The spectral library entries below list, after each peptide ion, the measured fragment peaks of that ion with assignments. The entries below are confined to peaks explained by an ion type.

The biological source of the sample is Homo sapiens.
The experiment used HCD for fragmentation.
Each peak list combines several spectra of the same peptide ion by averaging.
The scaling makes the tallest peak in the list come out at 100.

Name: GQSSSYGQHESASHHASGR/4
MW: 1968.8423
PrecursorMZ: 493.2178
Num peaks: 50
136.0758 48 immonium Y
147.0763 23 SS-28 internal
157.0607 13 SS-18 internal
158.0922 9 a2
169.0609 75 b2-17
175.0714 17 SS internal
175.1189 17 y1
186.0875 68 b2
209.1031 9 HA internal
216.0976 3 QS internal
223.1077 25 SY-28 internal
225.0982 4 SH internal
232.1407 5 y2
239.1137 3 HE-28 internal
249.0976 9 HE-18 internal
251.1017 6 SY internal
256.0924 5 b3-17
264.1378 86 y5^2
267.1085 16 HE internal
273.1191 7 b3
319.1722 35 y3
323.1454 5 GQH internal
332.6672 15 y6^2
376.1843 5 y7^2
390.2094 100 y4
392.5151 16 y11^3
452.1894 4 GQHE internal
454.2083 24 y13^3
508.5630 31 y14^3
510.7330 12 y10-18^2
519.7386 23 y10^2
527.2681 74 y5
537.5729 25 y15^3
566.5839 16 y16^3
579.2601 3 y11-18^2
588.2683 60 y11^2
595.5926 12 y17^3
643.2898 5 y12-18^2
643.7868 13 y12-17^2
664.3240 15 y6
671.8052 3 y13-18^2
672.2967 7 y13-17^2
680.8073 43 y13^2
751.3565 11 y7
762.3389 19 y14^2
805.8556 16 y15^2
822.3948 7 y8
849.3748 4 y16^2
909.4297 30 y9
1038.4669 18 y10
How sure: 99%

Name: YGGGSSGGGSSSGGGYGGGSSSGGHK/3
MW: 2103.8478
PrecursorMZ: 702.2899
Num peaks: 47
136.0757 92 immonium Y
145.0604 8 GS internal
147.0761 12 SS-28 internal
147.1125 4 y1
157.0606 15 SS-18 internal
172.0711 4 GGG internal
175.0711 10 SS internal
184.0714 5 GGS-18 internal
193.0969 19 a2
202.0819 7 GGS internal
221.0917 14 b2
259.1034 10 GGGS internal
266.1608 4 y2-18
278.1133 5 b3
284.1715 8 y2
307.1398 9 a4
335.1346 5 b4
341.1931 4 y3
387.1800 5 y9^2
394.1715 4 a5
398.2154 11 y4
404.1571 4 b5-18
415.6911 16 y10^2
422.1671 4 b5
485.2469 13 y5
491.1888 7 b6-18
497.2227 5 y11^2
548.2109 4 b7-18
572.2791 17 y6
582.7540 4 y14^2
659.3104 12 y7
716.3322 21 y8
749.2846 6 b10-18
770.3216 7 y19^2
773.3534 37 y9
798.8348 24 y20^2
812.3640 11 y10-18
830.3742 100 y10
842.3508 6 y21^2
971.3981 6 y25^2
993.4369 13 y11
1050.4600 10 y12
1094.4130 8 b15-18
1107.4818 11 y13
1112.4225 7 b15
1164.5016 16 y14
1251.5355 9 y15
How sure: 99%

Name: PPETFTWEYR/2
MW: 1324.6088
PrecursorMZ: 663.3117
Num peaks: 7
120.0804 67 immonium F
136.0754 75 immonium Y
175.1187 46 y1
338.1815 100 y2
1002.4678 87 y7
1131.5081 82 y8
1228.5557 95 y9
How sure: 99%

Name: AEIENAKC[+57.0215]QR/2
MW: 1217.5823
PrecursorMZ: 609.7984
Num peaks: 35
101.0709 4 immonium Q
102.0551 8 immonium E
133.0431 15 immonium C(cam)
158.0925 4 y1-17
173.0921 48 a2
175.1190 32 y1
200.1395 8 AK internal
201.0870 95 b2
215.1390 17 EI-28 internal
243.1340 21 EI internal
303.1777 13 y2
314.1709 24 b3
357.1774 7 IEN internal
380.1828 4 y6-17^2
388.6955 22 y6^2
443.2149 9 b4
444.2119 22 y7-18^2
453.2168 31 y7^2
463.2083 48 y3
501.2465 6 y8-17^2
509.7589 85 y8^2
565.2742 9 y9-18^2
574.2797 21 y9^2
591.3046 47 y4
600.7942 6 precursor-18^2
601.2878 18 precursor-17^2
628.2939 8 b6
662.3408 49 y5
759.3578 24 y6-17
776.3840 96 y6
887.4152 8 y7-18
888.4019 28 y7-17
905.4264 100 y7
1001.4846 8 y8-17
1018.5107 41 y8
How sure: 99%

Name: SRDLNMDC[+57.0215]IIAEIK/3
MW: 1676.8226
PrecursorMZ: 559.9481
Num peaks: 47
102.0551 3 immonium E
104.0530 23 immonium M
129.1023 15 y1-18
130.0863 10 y1-17
133.0431 23 immonium C(cam)
147.1129 23 y1
157.1336 5 IA-28 internal
185.1286 13 IA internal
199.1806 8 II-28 internal
201.0871 9 AE internal
227.1141 5 b2-17
227.1756 5 II internal
242.1865 4 y2-18
244.1404 5 b2
246.1273 13 C[+57.0215]I-28 internal
247.0750 10 MD internal
260.1971 44 y2
274.1222 8 C[+57.0215]I internal
276.0652 8 DC[+57.0215] internal
287.1839 4 y5^2
314.1714 34 IAE internal
359.1687 15 b3
371.2293 15 y3-18
387.2067 4 C[+57.0215]II internal
389.1495 4 DC[+57.0215]I internal
389.2400 12 y3
408.1722 6 b7-17^2
416.6852 7 b7^2
427.2557 13 IIAE internal
444.2570 4 a4
460.2772 58 y4
472.2520 18 b4
474.1973 3 DLNM internal
558.3008 5 a5
569.2691 8 b5-17
573.3614 100 y5
586.2951 91 b5
686.4453 37 y6
689.3405 12 a6
717.3353 21 b6
815.3369 5 b7-17
832.3625 50 b7
846.4762 29 y7
961.5030 14 y8
992.3929 26 b8
1077.4817 5 a9
1105.4771 8 b9
How sure: 99%